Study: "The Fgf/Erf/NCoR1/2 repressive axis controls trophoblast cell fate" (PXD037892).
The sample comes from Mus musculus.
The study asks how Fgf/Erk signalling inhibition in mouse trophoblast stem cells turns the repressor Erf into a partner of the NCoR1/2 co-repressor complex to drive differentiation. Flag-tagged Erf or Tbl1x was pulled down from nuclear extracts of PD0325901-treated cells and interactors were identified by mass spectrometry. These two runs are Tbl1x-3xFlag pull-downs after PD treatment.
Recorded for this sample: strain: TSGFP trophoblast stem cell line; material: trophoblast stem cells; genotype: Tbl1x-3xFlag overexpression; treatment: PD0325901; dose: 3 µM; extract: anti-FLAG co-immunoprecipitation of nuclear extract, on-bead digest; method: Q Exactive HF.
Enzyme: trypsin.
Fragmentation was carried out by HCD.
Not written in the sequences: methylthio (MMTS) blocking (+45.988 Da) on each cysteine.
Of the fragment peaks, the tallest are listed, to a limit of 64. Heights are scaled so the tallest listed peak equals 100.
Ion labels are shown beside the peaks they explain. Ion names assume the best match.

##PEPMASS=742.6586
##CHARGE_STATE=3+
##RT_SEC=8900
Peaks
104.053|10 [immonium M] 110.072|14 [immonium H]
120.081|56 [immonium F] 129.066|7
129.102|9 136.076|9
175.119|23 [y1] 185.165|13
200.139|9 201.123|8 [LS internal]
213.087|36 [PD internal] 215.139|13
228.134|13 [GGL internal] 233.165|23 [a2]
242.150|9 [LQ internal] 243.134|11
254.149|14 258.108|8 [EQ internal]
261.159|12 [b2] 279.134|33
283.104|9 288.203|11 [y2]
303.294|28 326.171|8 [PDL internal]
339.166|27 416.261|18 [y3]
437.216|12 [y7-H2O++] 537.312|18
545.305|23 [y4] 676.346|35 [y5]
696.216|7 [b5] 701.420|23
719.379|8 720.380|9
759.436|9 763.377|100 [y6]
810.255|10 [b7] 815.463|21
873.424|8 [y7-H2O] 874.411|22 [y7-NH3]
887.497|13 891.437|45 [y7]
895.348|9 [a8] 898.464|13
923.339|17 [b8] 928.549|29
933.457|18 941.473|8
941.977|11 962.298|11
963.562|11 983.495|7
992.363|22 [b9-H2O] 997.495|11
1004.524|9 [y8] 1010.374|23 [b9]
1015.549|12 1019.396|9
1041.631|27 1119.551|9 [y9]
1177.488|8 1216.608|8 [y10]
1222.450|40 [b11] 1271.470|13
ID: IFCCHGGLSPDLQSMEQIR 99%
Modifications: only the fixed ones; Formula: C92H148N26O28S5; Theoretical neutral mass: 2224.9560 Da; Precursor mass error: -0.9 ppm; Matched intensity: 58%; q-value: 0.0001; Observed mass: 2224.954 Da; Stretches of unproven order: I1-F2, C3-H5